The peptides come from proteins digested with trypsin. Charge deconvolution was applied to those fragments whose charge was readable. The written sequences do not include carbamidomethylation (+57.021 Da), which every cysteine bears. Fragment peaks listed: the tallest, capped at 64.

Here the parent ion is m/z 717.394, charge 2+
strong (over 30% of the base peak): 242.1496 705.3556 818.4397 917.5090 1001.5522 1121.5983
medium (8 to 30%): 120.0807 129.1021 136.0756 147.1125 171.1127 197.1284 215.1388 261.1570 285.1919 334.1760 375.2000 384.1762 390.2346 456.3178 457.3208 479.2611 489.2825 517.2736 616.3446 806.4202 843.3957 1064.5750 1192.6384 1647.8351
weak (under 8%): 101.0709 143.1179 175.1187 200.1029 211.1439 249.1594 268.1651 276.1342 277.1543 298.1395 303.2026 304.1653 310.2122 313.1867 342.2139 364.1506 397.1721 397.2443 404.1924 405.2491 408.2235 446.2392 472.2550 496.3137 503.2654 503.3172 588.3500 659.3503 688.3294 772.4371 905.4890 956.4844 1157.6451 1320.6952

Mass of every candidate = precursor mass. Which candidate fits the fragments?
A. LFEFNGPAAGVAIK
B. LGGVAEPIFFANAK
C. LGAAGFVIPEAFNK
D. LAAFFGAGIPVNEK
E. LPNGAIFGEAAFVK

C.

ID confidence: confident
Matched peaks:
imm(F): 120.0807
y1-H2O: 129.1021
a2: 143.1179
y1: 147.1125
b2: 171.1127
internal GAA: 200.1029
internal IP: 211.1439
b3: 242.1496
y2: 261.1570
internal AGF: 276.1342
a4: 285.1919
internal PEA: 298.1395
internal GFV: 304.1653
internal VIP: 310.2122
b4: 313.1867
internal AGFV: 375.2000
y3: 408.2235
y4: 479.2611
a6: 489.2825
b6: 517.2736
a7: 588.3500
b7: 616.3446
y6-NH3: 688.3294
y6: 705.3556
y7: 818.4397
y8: 917.5090
y9: 1064.5750
y10: 1121.5983
y11: 1192.6384
y13: 1320.6952